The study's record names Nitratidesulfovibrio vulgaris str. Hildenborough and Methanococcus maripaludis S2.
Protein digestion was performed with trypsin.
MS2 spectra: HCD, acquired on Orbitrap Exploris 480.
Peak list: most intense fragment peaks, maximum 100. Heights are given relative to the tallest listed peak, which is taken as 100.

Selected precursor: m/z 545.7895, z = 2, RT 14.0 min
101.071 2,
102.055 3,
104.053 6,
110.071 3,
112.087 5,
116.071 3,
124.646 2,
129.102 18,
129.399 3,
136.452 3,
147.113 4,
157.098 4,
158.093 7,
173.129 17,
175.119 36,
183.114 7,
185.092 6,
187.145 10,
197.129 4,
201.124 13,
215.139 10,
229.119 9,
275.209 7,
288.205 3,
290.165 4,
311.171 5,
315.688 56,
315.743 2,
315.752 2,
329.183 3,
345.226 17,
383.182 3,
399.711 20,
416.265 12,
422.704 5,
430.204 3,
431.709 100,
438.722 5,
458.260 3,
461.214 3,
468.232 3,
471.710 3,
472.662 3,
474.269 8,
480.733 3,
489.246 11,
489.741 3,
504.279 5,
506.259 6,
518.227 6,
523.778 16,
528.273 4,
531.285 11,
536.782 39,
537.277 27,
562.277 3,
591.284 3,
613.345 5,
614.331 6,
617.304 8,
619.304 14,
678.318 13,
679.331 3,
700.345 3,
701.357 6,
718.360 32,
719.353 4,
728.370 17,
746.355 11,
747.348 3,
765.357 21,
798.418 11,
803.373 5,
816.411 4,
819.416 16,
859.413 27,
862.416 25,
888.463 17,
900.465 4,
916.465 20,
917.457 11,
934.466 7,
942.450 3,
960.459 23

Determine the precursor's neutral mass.
1089.564 Da, obtained as 2 × (m/z − 1.00728).

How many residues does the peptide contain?
It has 9 residues.

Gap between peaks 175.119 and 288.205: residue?
Between the peaks lies a gap of 113.086, matching leucine or isoleucine (L/I), for which the residue mass is 113.084.

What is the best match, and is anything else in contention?
#1 LTMDREGIR: very high

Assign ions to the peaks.
175.119 [y1+] | 288.205 [y2+] | 345.226 [y3+] | 474.269 [y4+] | 315.688 [y5++] | 438.722 [y7++] | 489.246 [y8++] | 215.139 [b2+] | 617.304 [b5+] | 746.355 [b6+] | 803.373 [b7+] | 916.465 [b8+] | 158.093 [y1-NH3+] | 613.345 [y5-NH3+] | 728.370 [y6-NH3+] | 859.413 [y7-NH3+] | 960.459 [y8-NH3+] | 480.733 [y8-NH3++] | 197.129 [b2-H2O+] | 187.145 [a2+] | 718.360 [a6+] | 888.463 [a8+] | 536.782 [precursor-H2O++] | 537.277 [precursor-NH3++] | 102.055 [Imm-E] | 104.053 [Imm-M] | 112.087 [Imm-R-NH3]

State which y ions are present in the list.
y1, y2, y3, y4, y5, y7 and y8.

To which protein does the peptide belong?
Formate-dependent phosphoribosylglycinamide formyltransferase (purT, Q72E56, Nitratidesulfovibrio vulgaris), residues 110 to 118 (not unique: other genes encoding it, 1).

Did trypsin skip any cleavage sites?
Missed after R5; count 1.

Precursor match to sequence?
Expected m/z 545.7873; deviation +4.0 ppm.